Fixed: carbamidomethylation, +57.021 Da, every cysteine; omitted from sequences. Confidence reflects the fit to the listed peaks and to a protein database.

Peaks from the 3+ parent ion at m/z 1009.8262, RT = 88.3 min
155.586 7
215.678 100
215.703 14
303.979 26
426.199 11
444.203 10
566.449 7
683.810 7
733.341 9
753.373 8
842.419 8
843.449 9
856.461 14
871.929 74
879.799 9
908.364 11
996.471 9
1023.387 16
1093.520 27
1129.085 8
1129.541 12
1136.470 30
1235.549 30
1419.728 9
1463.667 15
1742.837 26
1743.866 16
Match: LEATQDLAPSSTAPPEVDAFMGVESSHLK
Confidence: 0.60
Lower-ranked matches: nothing close
Fragment matches:
* 753.37 = b7-H2O
* 842.42 = b8
* 856.46 = y8
* 871.93 = y16²⁺
* 1093.52 = y21²⁺
* 1742.84 = y16

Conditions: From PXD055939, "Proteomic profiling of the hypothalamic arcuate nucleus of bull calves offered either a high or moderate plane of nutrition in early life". Species sampled: Bos taurus. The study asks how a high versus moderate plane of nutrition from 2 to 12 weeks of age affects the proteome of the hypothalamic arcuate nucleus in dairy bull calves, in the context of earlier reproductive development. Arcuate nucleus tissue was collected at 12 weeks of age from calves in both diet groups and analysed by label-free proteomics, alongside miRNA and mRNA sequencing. Recorded for this sample: material: hypothalamic arcuate nucleus. Enzyme: trypsin. Peptides were fragmented with HCD and the spectra were recorded on Q Exactive HF.